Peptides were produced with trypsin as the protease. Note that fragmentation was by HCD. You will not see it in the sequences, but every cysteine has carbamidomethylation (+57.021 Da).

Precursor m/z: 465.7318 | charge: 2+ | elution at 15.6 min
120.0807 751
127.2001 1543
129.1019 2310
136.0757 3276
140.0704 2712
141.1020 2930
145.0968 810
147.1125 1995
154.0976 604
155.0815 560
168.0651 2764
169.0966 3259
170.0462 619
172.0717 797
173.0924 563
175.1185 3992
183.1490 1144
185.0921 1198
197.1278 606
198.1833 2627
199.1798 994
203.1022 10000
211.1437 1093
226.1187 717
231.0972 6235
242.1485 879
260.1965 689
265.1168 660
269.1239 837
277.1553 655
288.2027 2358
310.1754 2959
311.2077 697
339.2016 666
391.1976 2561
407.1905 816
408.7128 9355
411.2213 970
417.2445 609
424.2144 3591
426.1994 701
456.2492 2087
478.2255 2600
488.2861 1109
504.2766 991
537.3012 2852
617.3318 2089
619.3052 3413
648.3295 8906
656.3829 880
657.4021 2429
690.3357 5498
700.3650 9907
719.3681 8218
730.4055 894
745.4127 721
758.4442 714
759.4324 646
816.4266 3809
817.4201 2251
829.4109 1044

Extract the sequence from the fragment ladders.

The precursor sits at m/z 465.7318 with charge 2+, so the neutral mass is 929.449 Da.

The y-ion series, read from the C-terminus, with a start of 19.018 (water plus a proton):
y1 147.1125: +128.0947 = K
y2 310.1754: +163.0629 = Y
y3 424.2144: +114.0390 = N
y4 537.3012: +113.0868 = L/I
y5 700.3650: +163.0638 = Y
y6 829.4109: +129.0459 = E
Interval from the last y ion to the full peptide (MH+): 101.05 = T

Answer: the peptide is TEYLNYK, with calculated mass 929.449 Da. Note that the steps do not separate L from I.

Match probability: 99%
Peak labels: y1 = 147.1125, y2 = 310.1754, y3 = 424.2144, y4 = 537.3012, y5 = 700.3650, y6 = 829.4109, b2 = 231.0972, y1-H2O = 129.1019, y3-NH3 = 407.1905, a2 = 203.1022, internal YLN = 391.1976, Y immonium = 136.0757